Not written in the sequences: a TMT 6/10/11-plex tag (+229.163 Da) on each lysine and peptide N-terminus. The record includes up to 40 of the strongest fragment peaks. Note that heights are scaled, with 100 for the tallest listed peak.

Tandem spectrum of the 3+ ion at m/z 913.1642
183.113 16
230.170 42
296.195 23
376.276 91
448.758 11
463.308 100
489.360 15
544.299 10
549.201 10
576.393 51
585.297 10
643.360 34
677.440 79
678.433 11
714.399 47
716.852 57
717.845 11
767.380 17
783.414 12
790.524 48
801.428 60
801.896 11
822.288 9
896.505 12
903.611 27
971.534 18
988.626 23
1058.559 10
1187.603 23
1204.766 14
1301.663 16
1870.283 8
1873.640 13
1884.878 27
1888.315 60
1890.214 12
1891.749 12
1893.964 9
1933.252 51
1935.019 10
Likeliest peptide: GEQVASIGSENMTSDVLLTLSK (prob. 99%)
Theoretical neutral mass: 2736.4621 Da
Mass error: +3.2 ppm
Share of listed intensity explained: 61%
Backbone bonds with an ion: 14 of 21
Order taken from the database: G1-Q3, I7-G8, M12-V16
Assignments:
mz,ion
376.276,y1
463.308,y2
576.393,y3
677.440,y4
790.524,y5
903.611,y6
544.299,b3
643.360,b4
714.399,b5
801.428,b6
971.534,b8
1058.559,b9
1187.603,b10
1301.663,b11
783.414,b6-H2O
896.505,b7-H2O
230.170,intact tag

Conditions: Proteolytic enzyme: trypsin. The technique used to fragment the peptides was HCD.